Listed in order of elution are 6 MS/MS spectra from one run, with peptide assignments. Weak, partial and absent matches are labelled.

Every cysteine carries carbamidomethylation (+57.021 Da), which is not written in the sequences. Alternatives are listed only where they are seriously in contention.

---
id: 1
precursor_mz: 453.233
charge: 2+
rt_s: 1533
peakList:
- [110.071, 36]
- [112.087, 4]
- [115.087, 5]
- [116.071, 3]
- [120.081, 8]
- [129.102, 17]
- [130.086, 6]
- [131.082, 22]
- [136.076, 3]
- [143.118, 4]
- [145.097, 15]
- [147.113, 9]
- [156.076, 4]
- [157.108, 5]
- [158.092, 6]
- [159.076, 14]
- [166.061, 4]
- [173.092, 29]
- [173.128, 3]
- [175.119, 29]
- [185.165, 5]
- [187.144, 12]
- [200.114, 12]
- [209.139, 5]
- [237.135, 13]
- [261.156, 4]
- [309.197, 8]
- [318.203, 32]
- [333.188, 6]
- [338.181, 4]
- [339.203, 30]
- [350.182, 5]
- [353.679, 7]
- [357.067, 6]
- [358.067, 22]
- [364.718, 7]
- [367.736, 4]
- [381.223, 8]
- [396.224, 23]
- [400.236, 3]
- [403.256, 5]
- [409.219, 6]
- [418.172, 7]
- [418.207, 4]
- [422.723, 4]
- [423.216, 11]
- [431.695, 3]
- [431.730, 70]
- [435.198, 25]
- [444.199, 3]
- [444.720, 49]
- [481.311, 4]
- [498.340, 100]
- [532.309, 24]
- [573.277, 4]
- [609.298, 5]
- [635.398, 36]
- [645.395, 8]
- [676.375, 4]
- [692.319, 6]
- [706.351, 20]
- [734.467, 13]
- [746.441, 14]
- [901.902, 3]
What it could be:
1. (carb)-RPFESAR (confidence 0.30)
2. other (confidence 0.70)
Observed mass: 904.451 Da
Ions assigned: 112.09 -> Imm-R-NH3; 120.08 -> Imm-F; 157.11 -> y1-H2O; 158.09 -> y1-NH3; 175.12 -> y1; 200.11 -> b1; 333.19 -> y3; 353.68 -> y6²⁺; 444.72 -> precursor-NH3²⁺; 573.28 -> b4; 609.30 -> y5; 706.35 -> y6

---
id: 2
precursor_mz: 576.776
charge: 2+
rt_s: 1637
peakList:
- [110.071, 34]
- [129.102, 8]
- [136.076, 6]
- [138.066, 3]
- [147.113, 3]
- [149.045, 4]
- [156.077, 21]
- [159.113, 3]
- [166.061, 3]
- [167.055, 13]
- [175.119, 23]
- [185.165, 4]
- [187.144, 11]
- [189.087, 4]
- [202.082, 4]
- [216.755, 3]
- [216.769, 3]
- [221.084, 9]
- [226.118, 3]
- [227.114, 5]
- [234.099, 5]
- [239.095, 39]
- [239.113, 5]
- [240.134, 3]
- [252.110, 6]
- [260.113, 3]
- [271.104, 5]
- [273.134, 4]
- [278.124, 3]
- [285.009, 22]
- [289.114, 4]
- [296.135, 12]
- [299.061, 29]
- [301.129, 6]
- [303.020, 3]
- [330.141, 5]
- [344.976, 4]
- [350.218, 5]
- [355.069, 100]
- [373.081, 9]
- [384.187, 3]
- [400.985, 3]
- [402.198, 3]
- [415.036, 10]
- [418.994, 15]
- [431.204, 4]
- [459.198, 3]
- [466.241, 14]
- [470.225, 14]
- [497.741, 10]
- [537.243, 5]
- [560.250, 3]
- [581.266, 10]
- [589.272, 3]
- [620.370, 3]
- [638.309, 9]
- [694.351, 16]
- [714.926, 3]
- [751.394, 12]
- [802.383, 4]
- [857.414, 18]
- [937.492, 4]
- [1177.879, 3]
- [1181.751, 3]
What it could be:
1. GTHYIN(deam)YQR (confidence 0.98)
Cleavages seen: 6 of 8; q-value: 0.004; Observed mass: 1151.537 Da
Ions assigned: 110.07 -> Imm-H; 136.08 -> Imm-Y; 175.12 -> y1; 278.12 -> b3-H2O; 296.14 -> b3; 431.20 -> a4; 459.20 -> b4; 466.24 -> y3; 497.74 -> y7²⁺; 581.27 -> y4; 694.35 -> y5; 857.41 -> y6

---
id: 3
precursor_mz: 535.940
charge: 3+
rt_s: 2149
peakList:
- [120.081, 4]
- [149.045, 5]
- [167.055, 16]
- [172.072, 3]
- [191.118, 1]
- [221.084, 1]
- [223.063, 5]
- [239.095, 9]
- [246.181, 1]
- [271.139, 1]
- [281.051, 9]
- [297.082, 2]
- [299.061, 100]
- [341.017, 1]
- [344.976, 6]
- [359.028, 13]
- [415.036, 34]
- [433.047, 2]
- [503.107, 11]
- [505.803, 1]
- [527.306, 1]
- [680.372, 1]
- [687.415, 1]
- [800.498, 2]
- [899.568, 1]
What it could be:
1. FAQGHFEK(gg)SVDVK (confidence 0.20)
2. FAQGHFEKSVDVK(gg) (confidence 0.05)
3. other (confidence 0.75)
Too few site-determining ions to place the modification firmly.
Observed mass: 1604.798 Da
Ions assigned (top candidate): 120.08 -> Imm-F; 191.12 -> a2; 246.18 -> y2

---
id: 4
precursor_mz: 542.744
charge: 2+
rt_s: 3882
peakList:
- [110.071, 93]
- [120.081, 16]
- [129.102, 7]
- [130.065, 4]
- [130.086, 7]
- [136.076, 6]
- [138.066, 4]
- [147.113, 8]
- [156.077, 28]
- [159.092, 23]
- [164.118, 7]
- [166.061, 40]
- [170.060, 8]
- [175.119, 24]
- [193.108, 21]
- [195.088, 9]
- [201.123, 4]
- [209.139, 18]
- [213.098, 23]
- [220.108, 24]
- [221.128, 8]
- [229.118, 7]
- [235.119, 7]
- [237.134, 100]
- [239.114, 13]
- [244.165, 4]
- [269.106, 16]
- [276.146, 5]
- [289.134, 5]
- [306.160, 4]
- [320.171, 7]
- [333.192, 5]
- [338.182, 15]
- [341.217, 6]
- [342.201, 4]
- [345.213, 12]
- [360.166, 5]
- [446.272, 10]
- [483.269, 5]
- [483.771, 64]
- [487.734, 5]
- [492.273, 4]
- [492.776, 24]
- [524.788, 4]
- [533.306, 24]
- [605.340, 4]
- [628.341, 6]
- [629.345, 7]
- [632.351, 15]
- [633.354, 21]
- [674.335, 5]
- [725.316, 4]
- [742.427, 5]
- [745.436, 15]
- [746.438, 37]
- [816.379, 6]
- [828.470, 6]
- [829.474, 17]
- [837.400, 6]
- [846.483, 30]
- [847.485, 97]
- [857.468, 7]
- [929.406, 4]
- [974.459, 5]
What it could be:
1. HMGVNWFGH (confidence 0.60)
2. other (confidence 0.40)
Observed mass: 1083.473 Da
Ions assigned: 110.07 -> Imm-H; 120.08 -> Imm-F; 138.07 -> y1-H2O; 156.08 -> y1; 159.09 -> Imm-W; 195.09 -> y2-H2O; 213.10 -> y2; 269.11 -> b2; 360.17 -> y3; 725.32 -> b6; 816.38 -> y7; 929.41 -> b8

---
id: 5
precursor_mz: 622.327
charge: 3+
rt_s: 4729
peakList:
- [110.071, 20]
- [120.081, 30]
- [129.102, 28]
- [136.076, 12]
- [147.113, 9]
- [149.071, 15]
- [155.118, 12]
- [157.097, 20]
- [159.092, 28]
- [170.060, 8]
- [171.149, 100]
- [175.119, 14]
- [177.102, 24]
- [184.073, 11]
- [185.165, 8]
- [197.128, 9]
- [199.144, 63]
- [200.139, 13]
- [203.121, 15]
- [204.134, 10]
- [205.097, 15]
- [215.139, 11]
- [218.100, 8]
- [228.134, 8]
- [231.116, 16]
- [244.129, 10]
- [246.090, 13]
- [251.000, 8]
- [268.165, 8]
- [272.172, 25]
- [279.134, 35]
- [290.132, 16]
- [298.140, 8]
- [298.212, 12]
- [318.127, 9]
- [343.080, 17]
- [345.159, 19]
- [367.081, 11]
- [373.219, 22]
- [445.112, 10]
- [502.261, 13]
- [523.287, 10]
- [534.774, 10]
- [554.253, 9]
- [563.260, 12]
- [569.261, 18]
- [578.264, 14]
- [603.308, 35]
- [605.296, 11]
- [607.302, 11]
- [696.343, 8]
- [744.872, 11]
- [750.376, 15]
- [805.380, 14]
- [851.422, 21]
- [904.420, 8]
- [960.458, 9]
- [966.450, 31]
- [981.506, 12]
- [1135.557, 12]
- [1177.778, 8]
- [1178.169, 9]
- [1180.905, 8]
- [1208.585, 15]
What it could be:
1. VVVMNLK(gg)DTFTETPR via the M+1 peak (confidence 0.99)
Cleavages seen: 11 of 14; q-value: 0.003; Observed mass: 1863.959 Da (M+1 peak)
Ions assigned: 120.08 -> Imm-F; 171.15 -> a2; 175.12 -> y1; 199.14 -> b2; 272.17 -> y2; 298.21 -> b3; 345.16 -> internal VMN; 373.22 -> y3; 502.26 -> y4; 603.31 -> y5; 750.38 -> y6; 851.42 -> y7; 966.45 -> y8; 1208.59 -> y9

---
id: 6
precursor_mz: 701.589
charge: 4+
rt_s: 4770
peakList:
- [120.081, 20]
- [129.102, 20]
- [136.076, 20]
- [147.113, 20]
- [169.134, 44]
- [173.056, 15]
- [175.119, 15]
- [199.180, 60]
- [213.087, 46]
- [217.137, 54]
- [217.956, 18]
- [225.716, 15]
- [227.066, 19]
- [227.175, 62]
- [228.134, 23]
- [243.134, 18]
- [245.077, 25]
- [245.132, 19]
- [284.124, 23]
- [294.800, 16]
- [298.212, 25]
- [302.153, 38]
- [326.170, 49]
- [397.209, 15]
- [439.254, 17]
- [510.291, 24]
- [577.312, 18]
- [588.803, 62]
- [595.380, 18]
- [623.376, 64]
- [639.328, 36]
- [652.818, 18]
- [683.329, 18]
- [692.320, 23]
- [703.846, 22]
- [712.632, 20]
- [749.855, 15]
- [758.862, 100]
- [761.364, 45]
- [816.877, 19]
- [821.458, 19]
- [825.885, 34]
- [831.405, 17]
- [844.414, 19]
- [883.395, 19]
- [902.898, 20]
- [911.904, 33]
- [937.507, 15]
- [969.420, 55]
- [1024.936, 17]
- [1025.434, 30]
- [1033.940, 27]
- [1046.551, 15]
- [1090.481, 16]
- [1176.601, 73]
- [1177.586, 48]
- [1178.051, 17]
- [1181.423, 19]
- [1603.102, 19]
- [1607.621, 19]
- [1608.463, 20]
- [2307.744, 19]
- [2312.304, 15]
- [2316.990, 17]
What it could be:
1. LLAPDLLEDGDEDETPEEK(gg)EFRK via the M+1 peak (confidence 0.99)
Cleavages seen: 15 of 22; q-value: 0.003; Observed mass: 2802.327 Da (M+1 peak)
Ions assigned: 120.08 -> Imm-F; 129.10 -> y1-H2O; 147.11 -> y1; 173.06 -> internal DG; 199.18 -> a2; 213.09 -> internal PD; 227.07 -> internal ED-H2O; 227.18 -> b2; 243.13 -> internal LE; 245.08 -> internal ED; 284.12 -> internal APD; 298.21 -> b3; 326.17 -> internal PDL; 397.21 -> internal LAPD; 439.25 -> internal PDLL; 510.29 -> b5; 588.80 -> y8²⁺; 595.38 -> a6; 623.38 -> b6; 639.33 -> y9²⁺; 703.85 -> y10²⁺; 761.36 -> y11²⁺; 816.88 -> y12-H2O²⁺; 821.46 -> y5; 825.89 -> y12²⁺; 883.40 -> y13²⁺; 902.90 -> y14-H2O²⁺; 911.90 -> y14²⁺; 969.42 -> y15²⁺; 1024.94 -> y16-H2O²⁺; 1025.43 -> y16-NH3²⁺; 1033.94 -> y16²⁺; 1090.48 -> y17²⁺; 1176.60 -> y8

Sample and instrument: The specimen is from Phaffia rhodozyma. The study asks how the E3 ubiquitin ligase PTR1 regulates carotenoid, sterol and lipid metabolism in the astaxanthin-producing yeast Xanthophyllomyces dendrorhous. Ubiquitinated peptides from wild-type strain CBS 6938 cells were compared with those from a PTR1-disrupted mutant. Sample conditions: strain: CBS 6938; material: cells; time: 12 h culture; extract: K-ε-GG ubiquitin remnant peptide enrichment. Proteolytic enzyme: trypsin. Mass spectrometer Q Exactive HF-X, fragmentation HCD.